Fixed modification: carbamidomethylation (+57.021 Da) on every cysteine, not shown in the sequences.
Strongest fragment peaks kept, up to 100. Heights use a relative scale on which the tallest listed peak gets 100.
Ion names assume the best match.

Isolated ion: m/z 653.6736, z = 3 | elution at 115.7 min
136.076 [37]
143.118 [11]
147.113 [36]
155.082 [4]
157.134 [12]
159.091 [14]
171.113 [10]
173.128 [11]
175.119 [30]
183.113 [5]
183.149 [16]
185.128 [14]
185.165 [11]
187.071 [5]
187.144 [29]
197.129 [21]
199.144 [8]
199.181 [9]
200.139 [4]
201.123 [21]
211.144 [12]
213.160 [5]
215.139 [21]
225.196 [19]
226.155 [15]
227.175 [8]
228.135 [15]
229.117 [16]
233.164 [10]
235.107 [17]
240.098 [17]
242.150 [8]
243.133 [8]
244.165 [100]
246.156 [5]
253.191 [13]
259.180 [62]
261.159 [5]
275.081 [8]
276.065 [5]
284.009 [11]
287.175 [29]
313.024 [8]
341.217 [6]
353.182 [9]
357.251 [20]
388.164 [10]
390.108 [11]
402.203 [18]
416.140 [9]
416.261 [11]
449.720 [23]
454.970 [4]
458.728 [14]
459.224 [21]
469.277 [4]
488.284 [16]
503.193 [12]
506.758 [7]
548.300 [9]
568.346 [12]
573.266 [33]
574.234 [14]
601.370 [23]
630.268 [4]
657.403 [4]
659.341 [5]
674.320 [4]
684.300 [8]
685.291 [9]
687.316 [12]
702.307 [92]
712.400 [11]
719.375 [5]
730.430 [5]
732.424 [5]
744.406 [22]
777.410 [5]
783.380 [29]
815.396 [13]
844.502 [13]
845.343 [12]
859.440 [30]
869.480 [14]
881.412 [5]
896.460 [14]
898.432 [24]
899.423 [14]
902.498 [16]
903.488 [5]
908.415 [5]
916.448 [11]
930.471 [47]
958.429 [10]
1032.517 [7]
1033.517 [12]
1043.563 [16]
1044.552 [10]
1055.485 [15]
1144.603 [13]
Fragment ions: 147.113 (y1), 244.165 (y2), 357.251 (y3), 744.406 (y6), 859.440 (y7), 930.471 (y8), 1043.563 (y9), 1144.603 (y10), 287.175 (b2), 402.203 (b3), 459.224 (b4), 573.266 (b5), 702.307 (b6), 815.396 (b7), 916.448 (b8), 226.155 (y2-H2O), 684.300 (b6-H2O), 898.432 (b8-H2O), 899.423 (b8-NH3), 259.180 (a2), 157.134 (LA-CO internal), 183.149 (LP-CO internal), 185.128 (LA internal), 187.071 (AD internal), 187.144 (LT-CO internal), 197.129 (LT-H2O internal), 199.181 (LL-CO internal), 200.139 (NL-CO internal), 201.123 (LD-CO internal), 211.144 (LP internal), 215.139 (LT internal), 227.175 (LL internal), 228.135 (NL internal), 229.117 (LD internal), 243.133 (EL internal), 275.081 (CN internal), 276.065 (DC internal), 341.217 (NLL internal), 388.164 (CNL internal), 390.108 (DCN internal), 416.140 (DGNE internal), 503.193 (DCNL internal)
Matches: {"[+26.0157]-FLDGNELTLADCNLLPK": "moderate"}

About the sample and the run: The sample material stems from Homo sapiens. Protease used: trypsin. Tandem mass spectra were obtained on Q Exactive Plus by means of HCD fragmentation.